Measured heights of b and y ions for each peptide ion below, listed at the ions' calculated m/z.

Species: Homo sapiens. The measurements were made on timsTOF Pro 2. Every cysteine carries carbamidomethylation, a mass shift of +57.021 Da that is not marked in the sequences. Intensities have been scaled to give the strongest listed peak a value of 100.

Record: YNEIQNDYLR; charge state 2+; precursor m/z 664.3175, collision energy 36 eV
278.114 36 b2+
407.156 79 b3+
451.266 44 y3+
566.293 57 y4+
680.336 32 y5+
808.395 100 y6+
921.479 62 y7+
1050.521 42 y8+
1164.564 30 y9+

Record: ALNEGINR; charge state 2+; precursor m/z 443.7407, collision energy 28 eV
289.162 23 y2+
299.171 57 b3+
402.246 34 y3+
459.267 25 y4+
588.310 30 y5+
702.353 100 y6+
815.437 20 y7+

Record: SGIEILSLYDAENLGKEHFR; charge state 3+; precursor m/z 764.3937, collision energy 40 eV
387.187 95 b4+
459.246 72 y3+
500.271 60 b5+
588.289 100 y4+
613.356 65 b6+
739.855 74 y12++
773.405 71 y6+
839.913 60 y14++
896.455 91 y15++
952.997 88 y16++
976.535 92 b9+
1000.532 65 y8+
1017.518 81 y17++
1315.639 22 y11+

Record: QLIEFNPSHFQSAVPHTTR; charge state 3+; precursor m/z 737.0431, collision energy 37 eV
242.150 87 b2+
377.214 69 y3+
484.277 70 b4+
611.326 85 y5+
640.828 100 y11++
671.333 45 b11++
684.344 68 y12++
710.394 62 y6+
732.871 67 y13++
745.388 63 b6+
750.367 83 b13++
781.432 45 y7+
789.892 57 y14++
863.426 81 y15++
868.464 45 y8+
927.948 54 y16++
929.473 43 b8+
984.490 68 y17++
996.522 34 y9+
1041.032 64 y18++
1143.591 66 y10+
1280.649 41 y11+

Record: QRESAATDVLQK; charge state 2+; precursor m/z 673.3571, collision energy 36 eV
501.242 100 b4+
572.279 58 b5+
703.398 85 y6+
774.436 64 y7+
859.390 60 b8+
958.459 64 b9+
1071.543 69 b10+
1199.601 51 b11+
1217.648 72 y11+

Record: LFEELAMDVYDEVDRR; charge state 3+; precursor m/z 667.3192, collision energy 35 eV
261.160 52 b2+
331.220 58 y2+
390.202 74 b3+
519.245 39 b4+
526.262 86 y8++
583.775 56 y9++
649.296 40 y10++
674.358 55 y5+
684.814 44 y11++
741.356 100 y12++
805.878 54 y13++
870.399 67 y14++
943.933 43 y15++
1051.517 6 y8+

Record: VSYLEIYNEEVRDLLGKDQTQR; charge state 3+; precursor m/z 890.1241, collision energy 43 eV
350.171 54 b3+
463.255 41 b4+
473.259 48 y8++
532.284 25 y4+
592.298 89 b5+
647.311 12 y5+
665.365 23 y11++
705.382 40 b6+
775.406 12 y6+
779.421 43 y13++
832.427 41 y7+
900.964 42 y15++
945.511 65 y8+
982.488 25 b8+
982.495 46 y16++
1039.037 38 y17++
1058.595 25 y9+
1069.044 52 b18++
1103.559 100 y18++
1160.101 67 y19++
1173.622 6 y10+
1241.632 53 y20++

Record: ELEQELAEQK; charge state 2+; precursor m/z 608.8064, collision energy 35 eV
243.134 47 b2+
372.177 100 b3+
404.214 42 y3+
475.251 93 y4+
500.235 28 b4+
588.335 60 y5+
629.278 33 b5+
717.378 58 y6+
845.436 37 y7+
942.441 31 b8+
974.479 15 y8+
1087.563 30 y9+

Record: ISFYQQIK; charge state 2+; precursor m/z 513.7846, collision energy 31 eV
388.255 44 y3+
516.314 57 y4+
639.314 39 b5+
679.377 100 y5+
767.372 41 b6+
826.446 57 y6+
913.478 45 y7+

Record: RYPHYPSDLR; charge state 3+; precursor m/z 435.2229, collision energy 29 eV
288.203 36 y2+
320.172 46 b2+
417.224 55 b3+
490.262 27 y4+
508.733 55 b8++
554.283 63 b4+
587.315 100 y5+
750.378 39 y6+

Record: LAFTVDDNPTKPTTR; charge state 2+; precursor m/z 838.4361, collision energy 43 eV
332.197 38 b3+
433.245 44 b4+
474.267 74 y4+
647.340 67 b6+
762.367 100 b7+
800.462 62 y7+
876.410 63 b8+
914.505 55 y8+
973.463 38 b9+
1029.532 53 y9+
1144.559 76 y10+
1202.605 53 b11+
1243.628 45 y11+
1344.675 56 y12+

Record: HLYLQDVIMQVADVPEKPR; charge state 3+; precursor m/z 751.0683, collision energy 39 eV
621.321 100 b10++
626.362 26 y5+
670.855 96 b11++
770.383 72 b6+
869.452 65 b7+
911.495 85 y8+
982.536 64 b8+
1010.563 35 y9+
1057.569 26 y18++
1138.621 32 y10+

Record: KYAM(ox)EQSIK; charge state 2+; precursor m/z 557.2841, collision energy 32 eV
347.229 71 y3+
475.287 81 y4+
604.330 71 y5+
751.365 70 y6+
822.403 80 y7+
854.371 100 b7+
985.466 89 y8+

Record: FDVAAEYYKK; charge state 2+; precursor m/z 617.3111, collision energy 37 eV
275.208 75 y2+
362.171 71 b3+
433.208 84 b4+
601.334 76 y4+
730.377 69 y5+
801.414 100 y6+
872.451 85 y7+
971.520 93 y8+
1086.547 53 y9+